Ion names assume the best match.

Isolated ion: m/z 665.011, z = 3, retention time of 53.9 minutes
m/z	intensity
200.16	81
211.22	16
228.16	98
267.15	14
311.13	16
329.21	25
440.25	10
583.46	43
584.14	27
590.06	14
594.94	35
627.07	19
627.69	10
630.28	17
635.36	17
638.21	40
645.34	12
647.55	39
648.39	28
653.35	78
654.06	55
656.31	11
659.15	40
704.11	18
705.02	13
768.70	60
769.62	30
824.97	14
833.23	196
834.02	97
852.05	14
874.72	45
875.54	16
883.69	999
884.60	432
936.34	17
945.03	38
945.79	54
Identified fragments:
883.69,y16++
833.23,y15++
228.16,b2
200.16,a2
768.70,y14++
659.15,p-H2O+++
594.94,y11++
329.21,b3
Best hit: NLTEEM(ox)AGLDETIAKLTK
P(correct): 0.90
Modifications: oxidation on M6; Formula: C84H145N21O32S; Monoisotopic mass: 1992.0085 Da; Bond coverage: 4 of 17; Neutral mass: 1992.011 Da

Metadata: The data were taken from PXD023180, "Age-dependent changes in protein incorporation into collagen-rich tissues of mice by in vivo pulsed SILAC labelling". Sample from Mus musculus. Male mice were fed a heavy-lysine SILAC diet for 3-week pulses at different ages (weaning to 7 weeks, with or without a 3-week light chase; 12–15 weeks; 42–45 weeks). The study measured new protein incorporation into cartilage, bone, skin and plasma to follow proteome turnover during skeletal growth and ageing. Sample details: treatment: pulsed SILAC heavy lysine diet. Cleavage enzyme: trypsin. The fragmentation method was CID. MS2 resolution: low (0.5 m/z tolerance).